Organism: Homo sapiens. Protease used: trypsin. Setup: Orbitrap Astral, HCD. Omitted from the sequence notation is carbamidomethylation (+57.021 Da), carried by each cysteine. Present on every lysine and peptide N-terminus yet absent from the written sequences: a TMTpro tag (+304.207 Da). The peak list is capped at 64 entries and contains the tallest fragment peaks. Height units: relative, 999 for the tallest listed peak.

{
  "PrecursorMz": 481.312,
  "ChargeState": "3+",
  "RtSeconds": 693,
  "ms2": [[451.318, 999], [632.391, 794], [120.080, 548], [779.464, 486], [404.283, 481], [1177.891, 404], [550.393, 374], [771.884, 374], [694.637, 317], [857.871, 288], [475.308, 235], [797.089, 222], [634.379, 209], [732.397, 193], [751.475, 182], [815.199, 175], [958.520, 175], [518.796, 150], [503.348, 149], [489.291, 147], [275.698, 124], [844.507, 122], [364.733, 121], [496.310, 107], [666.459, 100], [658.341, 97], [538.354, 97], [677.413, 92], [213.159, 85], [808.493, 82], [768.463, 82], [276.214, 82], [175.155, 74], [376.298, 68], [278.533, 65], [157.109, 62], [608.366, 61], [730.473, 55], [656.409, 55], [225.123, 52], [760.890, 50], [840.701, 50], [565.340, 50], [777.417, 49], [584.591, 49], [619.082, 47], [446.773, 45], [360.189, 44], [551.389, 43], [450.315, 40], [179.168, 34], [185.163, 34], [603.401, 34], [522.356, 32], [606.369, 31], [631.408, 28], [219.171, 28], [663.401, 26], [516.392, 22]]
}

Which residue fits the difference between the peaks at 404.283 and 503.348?
For a gap of 99.065, the match is valine (V), with residue mass 99.068.

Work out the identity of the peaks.
120.080: imm(F)
185.163: int. LV-28
213.159: int. LV
275.698: y2^2
404.283: b1
451.318: y1
475.308: p-18^3
503.348: b2
550.393: y2
632.391: b3
779.464: b4

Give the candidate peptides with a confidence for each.
#1 VVEFLVK, probability 95%

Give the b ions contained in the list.
b1, b2, b3 and b4.

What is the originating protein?
Cyclin-dependent kinase 4 inhibitor C (CDKN2C, P42773), residues 118 to 124.